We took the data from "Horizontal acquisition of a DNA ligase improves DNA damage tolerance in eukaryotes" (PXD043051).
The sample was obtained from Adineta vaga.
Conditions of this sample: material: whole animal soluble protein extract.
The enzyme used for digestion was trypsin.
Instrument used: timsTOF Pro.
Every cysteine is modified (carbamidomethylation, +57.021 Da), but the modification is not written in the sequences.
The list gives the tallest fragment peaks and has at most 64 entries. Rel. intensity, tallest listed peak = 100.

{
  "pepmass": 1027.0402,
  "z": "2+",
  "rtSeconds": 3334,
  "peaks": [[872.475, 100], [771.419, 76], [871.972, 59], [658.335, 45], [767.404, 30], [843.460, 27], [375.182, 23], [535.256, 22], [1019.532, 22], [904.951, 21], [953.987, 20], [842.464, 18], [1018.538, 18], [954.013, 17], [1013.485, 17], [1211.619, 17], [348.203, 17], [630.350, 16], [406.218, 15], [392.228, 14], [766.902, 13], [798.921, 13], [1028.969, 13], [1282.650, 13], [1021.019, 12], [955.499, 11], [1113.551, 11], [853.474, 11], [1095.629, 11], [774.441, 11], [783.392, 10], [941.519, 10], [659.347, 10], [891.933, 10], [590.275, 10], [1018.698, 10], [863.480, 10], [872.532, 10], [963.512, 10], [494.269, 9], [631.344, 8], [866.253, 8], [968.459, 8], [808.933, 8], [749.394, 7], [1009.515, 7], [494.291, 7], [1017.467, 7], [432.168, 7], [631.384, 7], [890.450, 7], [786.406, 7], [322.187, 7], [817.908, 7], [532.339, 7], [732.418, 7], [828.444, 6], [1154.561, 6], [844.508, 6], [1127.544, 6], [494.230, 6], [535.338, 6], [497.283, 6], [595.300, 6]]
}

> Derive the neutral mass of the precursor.
2052.066 Da, which is the difference m/z − 1.00728 multiplied by 2.

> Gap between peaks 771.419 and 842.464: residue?
A difference of 71.045 is observed; it matches alanine (A), residue mass 71.037.

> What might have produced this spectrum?
FYPLHLAVVNNHLECVK (99%)

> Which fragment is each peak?
322.187 int(HLA), 348.203 int(PLH), 406.218 y3, 535.256 y4, 658.335 b5, 766.902 y13^2, 771.419 b6, 842.464 b7, 871.972 y15^2, 872.475 y15^2 iso1, 941.519 b8, 953.987 b16^2, 1013.485 y8, 1018.538 p-17^2, 1211.619 y10, 1282.650 y11

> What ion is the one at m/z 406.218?
m/z 406.218 is y3: the last 3 residues (CVK), charge 1+.

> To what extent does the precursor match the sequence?
The theoretical value, m/z 1027.0380, yields a relative error of +2.1 ppm.

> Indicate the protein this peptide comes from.
Poly [ADP-ribose] polymerase (VCS650_LOCUS15354, A0A814HQS8, Adineta steineri), residues 747 to 763; number of other genes with the same peptide: 8.

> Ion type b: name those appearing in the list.
b5, b6, b7, b8 and b16.